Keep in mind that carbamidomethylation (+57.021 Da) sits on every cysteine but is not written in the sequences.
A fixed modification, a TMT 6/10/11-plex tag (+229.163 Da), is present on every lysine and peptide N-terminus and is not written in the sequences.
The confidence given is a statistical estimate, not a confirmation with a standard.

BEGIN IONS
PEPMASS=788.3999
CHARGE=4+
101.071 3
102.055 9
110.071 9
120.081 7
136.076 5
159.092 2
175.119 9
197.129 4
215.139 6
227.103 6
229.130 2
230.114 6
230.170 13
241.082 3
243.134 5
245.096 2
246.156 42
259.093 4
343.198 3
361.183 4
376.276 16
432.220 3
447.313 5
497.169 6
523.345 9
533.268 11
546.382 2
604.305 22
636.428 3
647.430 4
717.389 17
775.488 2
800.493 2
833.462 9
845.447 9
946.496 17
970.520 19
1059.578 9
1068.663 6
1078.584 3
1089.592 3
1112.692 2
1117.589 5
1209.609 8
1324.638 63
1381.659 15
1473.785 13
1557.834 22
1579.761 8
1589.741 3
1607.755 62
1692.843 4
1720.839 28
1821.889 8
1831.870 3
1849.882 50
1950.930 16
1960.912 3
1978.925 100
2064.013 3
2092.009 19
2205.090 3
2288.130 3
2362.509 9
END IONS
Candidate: SFSERFPEDGPELEEILTQLATADAR
Conf.: 99%
Runners-up: none found
Mass error: -0.5 ppm
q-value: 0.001
Residues the ladder does not order: S1-E8, P11-E12
Explained peaks: 101.07 is immonium Q, 102.06 is immonium E, 120.08 is immonium F, 175.12 is y1, 197.13 is int LT-H2O, 215.14 is int LT, 227.10 is int PE, 229.13 is y2-NH3, 230.11 is int TQ, 230.17 is cleaved tag, 241.08 is int EE-H2O, 243.13 is int EL, 246.16 is y2, 259.09 is int EE, 343.20 is int LTQ, 361.18 is y3, 432.22 is y4, 533.27 is y5, 604.31 is y6, 717.39 is y7, 845.45 is y8, 946.50 is y9, 1059.58 is y10, 1209.61 is b8, 1324.64 is b9, 1381.66 is b10, 1579.76 is a12, 1589.74 is b12-H2O, 1607.76 is b12, 1692.84 is a13, 1720.84 is b13, 1821.89 is a14, 1831.87 is b14-H2O, 1849.88 is b14, 1950.93 is a15, 1960.91 is b15-H2O, 1978.93 is b15, 2064.01 is a16, 2092.01 is b16, 2205.09 is b17, 2288.13 is b18-H2O

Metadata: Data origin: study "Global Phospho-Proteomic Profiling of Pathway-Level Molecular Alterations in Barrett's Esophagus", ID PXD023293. Organism(s): Homo sapiens. The sample: material: esophageal biopsy; multiplexed: Barrett's esophagus, paired adjacent normal and non-Barrett's control biopsies. The protein sample was treated with trypsin for digestion. Data were collected on Q Exactive HF-X. Peaks come from MaxQuant's processed lists, in which most multiply charged fragments are given as 1+.